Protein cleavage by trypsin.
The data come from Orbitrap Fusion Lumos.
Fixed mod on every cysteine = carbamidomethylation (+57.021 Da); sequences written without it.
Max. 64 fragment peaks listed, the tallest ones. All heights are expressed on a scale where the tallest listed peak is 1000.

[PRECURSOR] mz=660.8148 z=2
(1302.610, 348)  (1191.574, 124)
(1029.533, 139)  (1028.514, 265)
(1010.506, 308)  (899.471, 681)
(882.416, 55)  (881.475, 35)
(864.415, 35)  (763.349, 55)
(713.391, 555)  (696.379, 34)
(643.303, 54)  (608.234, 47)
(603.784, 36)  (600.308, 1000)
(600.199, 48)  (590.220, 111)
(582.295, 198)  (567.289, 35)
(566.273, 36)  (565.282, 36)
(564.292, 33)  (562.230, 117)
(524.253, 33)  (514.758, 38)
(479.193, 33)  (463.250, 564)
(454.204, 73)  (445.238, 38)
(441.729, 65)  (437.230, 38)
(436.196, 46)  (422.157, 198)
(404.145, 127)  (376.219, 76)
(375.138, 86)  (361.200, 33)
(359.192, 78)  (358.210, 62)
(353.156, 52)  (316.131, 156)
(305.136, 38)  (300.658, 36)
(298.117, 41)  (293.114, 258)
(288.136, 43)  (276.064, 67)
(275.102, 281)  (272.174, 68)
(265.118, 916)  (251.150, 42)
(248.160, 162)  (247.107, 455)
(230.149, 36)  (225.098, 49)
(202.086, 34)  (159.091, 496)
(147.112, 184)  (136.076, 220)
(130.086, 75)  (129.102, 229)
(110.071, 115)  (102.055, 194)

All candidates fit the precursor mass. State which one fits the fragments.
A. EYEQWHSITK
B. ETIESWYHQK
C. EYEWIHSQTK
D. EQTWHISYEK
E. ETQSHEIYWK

C, sequence EYEWIHSQTK. b and y ions matched: 8 for A, 2 for B, 14 for C, 3 for D and 2 for E.

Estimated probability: 0.99
Marked peaks:
  600.308 y5
  265.118 a2
  899.471 y7
  463.250 y4
  713.391 y6
  159.091 imm. W
  1010.506 y8-H2O
  275.102 b2-H2O
  1028.514 y8
  293.114 b2
  129.102 y1-H2O
  136.076 imm. Y
  422.157 b3
  582.295 y5-H2O
  102.055 a1
  147.112 y1
  248.160 y2
  316.131 internal EW
  404.145 b3-H2O
  1191.574 y9
  110.071 imm. H
  590.220 b4-H2O
  359.192 y3-NH3
  376.219 y3
  130.086 y1-NH3
  454.204 internal HSQT
  441.729 y7-NH3²⁺
  358.210 y3-H2O
  353.156 internal HSQ
  225.098 internal HS
  608.234 b4
  288.136 internal EW-CO
  251.150 internal IH
  298.117 internal EW-H2O
  437.230 internal WIH
  514.758 y8²⁺
  445.238 y4-H2O
  566.273 internal EWIH
  230.149 y2-H2O
  300.658 y5²⁺
  479.193 internal YEW